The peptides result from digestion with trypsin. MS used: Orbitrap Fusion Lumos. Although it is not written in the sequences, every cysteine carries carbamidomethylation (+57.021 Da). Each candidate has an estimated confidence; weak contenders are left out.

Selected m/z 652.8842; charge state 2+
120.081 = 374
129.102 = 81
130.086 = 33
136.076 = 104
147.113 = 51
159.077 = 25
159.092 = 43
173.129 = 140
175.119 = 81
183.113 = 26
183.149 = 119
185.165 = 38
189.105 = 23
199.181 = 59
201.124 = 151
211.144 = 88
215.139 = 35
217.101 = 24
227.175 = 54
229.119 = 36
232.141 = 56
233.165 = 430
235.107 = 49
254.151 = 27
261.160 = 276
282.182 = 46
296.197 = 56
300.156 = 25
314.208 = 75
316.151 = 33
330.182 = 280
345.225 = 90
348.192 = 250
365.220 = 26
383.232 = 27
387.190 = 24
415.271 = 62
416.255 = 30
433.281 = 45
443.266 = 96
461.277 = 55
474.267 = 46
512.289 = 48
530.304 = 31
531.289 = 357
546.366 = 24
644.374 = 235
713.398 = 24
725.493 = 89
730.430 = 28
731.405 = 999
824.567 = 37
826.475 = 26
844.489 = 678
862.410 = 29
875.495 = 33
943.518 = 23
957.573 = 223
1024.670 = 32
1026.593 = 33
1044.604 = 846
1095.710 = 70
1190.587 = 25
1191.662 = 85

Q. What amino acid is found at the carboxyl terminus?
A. Arginine [R].

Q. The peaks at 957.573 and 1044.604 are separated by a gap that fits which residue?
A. It works out to 87.031, which fits serine (S) (residue mass 87.032).

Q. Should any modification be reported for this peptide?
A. The answer is no.

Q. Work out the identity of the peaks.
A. 731.405 (y7); 1044.604 (y10); 844.489 (y8); 233.165 (a2); 120.081 (imm(F)); 531.289 (y5); 330.182 (b3-H2O); 261.160 (b2); 348.192 (b3); 644.374 (y6); 957.573 (y9); 201.124 (SL internal); 173.129 (SL-CO internal); 443.266 (b4-H2O); 345.225 (y3); 175.119 (y1); 314.208 (SLL internal); 199.181 (LL-CO internal); 296.197 (SLL-H2O internal); 232.141 (y2); 461.277 (b4); 227.175 (LL internal); 235.107 (FS internal); 474.267 (y4); 433.281 (a4); 1026.593 (y10-H2O); 183.113 (SL-H2O internal); 826.475 (y8-H2O); 300.156 (LGE internal); 713.398 (y7-H2O); 387.190 (SLGE internal)

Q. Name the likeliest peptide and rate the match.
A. LFSLLSLGEIGR
Probability: 0.99